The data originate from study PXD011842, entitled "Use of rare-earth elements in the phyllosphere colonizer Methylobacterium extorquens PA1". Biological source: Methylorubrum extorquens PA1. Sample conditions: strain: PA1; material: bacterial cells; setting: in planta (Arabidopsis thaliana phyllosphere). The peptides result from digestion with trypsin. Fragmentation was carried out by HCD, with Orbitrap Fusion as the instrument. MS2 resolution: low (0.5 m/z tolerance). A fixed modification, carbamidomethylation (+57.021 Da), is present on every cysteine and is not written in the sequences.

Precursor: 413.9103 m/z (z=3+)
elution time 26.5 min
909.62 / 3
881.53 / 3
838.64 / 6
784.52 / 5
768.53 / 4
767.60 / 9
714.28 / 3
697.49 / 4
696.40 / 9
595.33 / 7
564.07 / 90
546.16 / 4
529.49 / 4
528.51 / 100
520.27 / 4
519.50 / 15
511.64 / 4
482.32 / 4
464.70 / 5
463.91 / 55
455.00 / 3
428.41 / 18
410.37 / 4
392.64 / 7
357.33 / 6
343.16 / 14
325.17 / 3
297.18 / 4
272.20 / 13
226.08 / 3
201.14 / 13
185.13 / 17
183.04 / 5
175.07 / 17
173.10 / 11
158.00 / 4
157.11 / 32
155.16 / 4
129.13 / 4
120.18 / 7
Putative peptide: LAEAAATLRPAR
How sure: 99%
Mods: none
Monoisotopic mass: 1238.7095 Da
Backbone bonds with an ion: 7 of 11
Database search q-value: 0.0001
Order taken from the database: A6-R9, P10-A11
Annotation: y1 at 175.07 | y3 at 343.16 | y7 at 784.52 | y7^2 at 392.64 | y8^2 at 428.41 | y9^2 at 463.91 | y10^2 at 528.51 | y11^2 at 564.07 | b2 at 185.13 | y3-H2O at 325.17 | y4-NH3 at 482.32 | y5-NH3 at 595.33 | y6-NH3 at 696.40 | y10-H2O^2 at 519.50 | a2 or y1-H2O at 157.11 | y6-NH3 13C at 697.49